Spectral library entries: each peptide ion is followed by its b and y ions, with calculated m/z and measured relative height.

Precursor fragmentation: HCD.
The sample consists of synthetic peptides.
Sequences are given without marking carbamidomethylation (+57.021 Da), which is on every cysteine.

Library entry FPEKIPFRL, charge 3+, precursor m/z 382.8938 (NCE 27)
532.324;1.000 y(4)
773.503;0.185 y(6)
266.666;0.170 y(4)++
645.408;0.162 y(5)
435.271;0.155 y(3)
500.303;0.149 y(8)++
502.266;0.079 b(4)
902.546;0.065 y(7)
245.128;0.046 b(2)
374.171;0.037 b(3)
288.203;0.033 y(2)
132.102;0.024 y(1)
451.777;0.021 y(7)++
615.350;0.019 b(5)
387.255;0.014 y(6)++
218.139;0.011 y(3)++

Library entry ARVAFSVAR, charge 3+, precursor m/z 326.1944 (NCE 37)
175.119;1.000 y(1)
246.156;0.825 y(2)
228.146;0.791 b(2)
432.257;0.616 y(4)
398.251;0.586 b(4)
345.224;0.395 y(3)
327.214;0.388 b(3)
545.319;0.116 b(5)
579.325;0.049 y(5)
632.352;0.022 b(6)

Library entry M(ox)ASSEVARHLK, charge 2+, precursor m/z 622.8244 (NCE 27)
549.772;1.000 b(10)++
493.230;0.522 b(9)++
1026.569;0.450 y(9)
219.080;0.406 b(2)
939.537;0.296 y(8)
723.462;0.271 y(6)
624.394;0.254 y(5)
985.452;0.242 b(9)
260.197;0.206 y(2)
1098.536;0.185 b(10)
513.788;0.173 y(9)++
397.256;0.170 y(3)
848.393;0.139 b(8)
306.112;0.114 b(3)
522.186;0.100 b(5)
852.505;0.098 y(7)
553.357;0.096 y(4)
1097.606;0.092 y(10)
147.113;0.092 y(1)

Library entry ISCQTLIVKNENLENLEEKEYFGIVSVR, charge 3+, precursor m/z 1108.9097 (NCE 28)
1069.568;1.000 y(9)
940.525;0.883 y(8)
1255.150;0.734 y(21)++
703.344;0.691 b(6)
777.462;0.675 y(7)
630.393;0.598 y(6)
1197.663;0.582 y(10)
1205.616;0.533 y(20)++
590.260;0.522 b(5)
361.219;0.464 y(3)
1311.692;0.459 y(22)++
1455.748;0.426 y(12)
599.335;0.421 y(10)++
460.288;0.380 y(4)
816.428;0.354 b(7)
1326.705;0.319 y(11)
1141.569;0.307 y(19)++
1418.758;0.306 y(24)++
841.941;0.295 y(14)++
915.497;0.271 b(8)
728.378;0.267 y(12)++
175.119;0.249 y(1)
935.491;0.234 b(16)++
1193.102;0.207 b(20)++
878.949;0.195 b(15)++
906.462;0.184 y(15)++
663.856;0.153 y(11)++
700.864;0.137 b(12)++
1368.234;0.115 y(23)++
489.213;0.107 b(4)
361.154;0.106 b(3)
1682.875;0.099 y(14)

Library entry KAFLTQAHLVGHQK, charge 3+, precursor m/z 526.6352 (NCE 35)
147.113;1.000 y(1)
568.320;0.479 y(5)
725.402;0.455 y(13)++
689.883;0.436 y(12)++
681.404;0.376 y(6)
469.252;0.332 y(4)
559.807;0.302 y(10)++
275.171;0.271 y(2)
200.139;0.264 b(2)
616.349;0.257 y(11)++
412.230;0.255 y(3)
409.735;0.254 y(7)++
449.251;0.205 b(8)++
760.435;0.193 b(7)
716.396;0.172 b(13)++
652.367;0.147 b(12)++

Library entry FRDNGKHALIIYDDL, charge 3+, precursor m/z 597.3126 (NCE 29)
576.817;1.000 b(10)++
633.359;0.753 b(11)++
829.918;0.445 b(14)++
520.275;0.383 b(9)++
132.102;0.361 y(1)
247.129;0.293 y(2)
772.404;0.255 b(13)++
714.891;0.172 b(12)++
463.733;0.084 b(8)++
419.204;0.066 b(3)
718.363;0.058 b(6)
1039.543;0.038 b(9)
362.156;0.037 y(3)
525.219;0.037 y(4)
926.459;0.031 b(8)
855.422;0.024 b(7)
304.177;0.023 b(2)
1152.627;0.022 b(10)
638.303;0.018 y(5)
590.268;0.011 b(5)
428.215;0.010 b(7)++

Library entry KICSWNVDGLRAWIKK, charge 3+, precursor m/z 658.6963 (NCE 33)
147.113;1.000 y(1)
866.951;0.737 y(14)++
275.208;0.652 y(2)
486.311;0.533 y(8)++
923.493;0.348 y(15)++
793.898;0.325 b(13)++
242.186;0.322 b(2)
850.440;0.299 b(14)++
914.488;0.248 b(15)++
786.936;0.243 y(13)++
971.615;0.141 y(8)
1003.467;0.123 b(8)
1086.642;0.122 y(9)
743.420;0.122 y(12)++
650.380;0.103 y(11)++
402.217;0.097 b(3)
388.292;0.095 y(3)
700.859;0.083 b(12)++
789.371;0.078 b(6)
675.328;0.058 b(5)
489.249;0.052 b(4)
665.340;0.048 b(11)++
1299.753;0.047 y(11)
801.509;0.035 y(6)
645.408;0.033 y(5)
593.359;0.032 y(10)++
543.825;0.031 y(9)++
888.440;0.026 b(7)
574.371;0.024 y(4)
395.189;0.016 b(6)++
338.168;0.012 b(5)++
444.723;0.006 b(7)++
457.800;0.006 y(7)++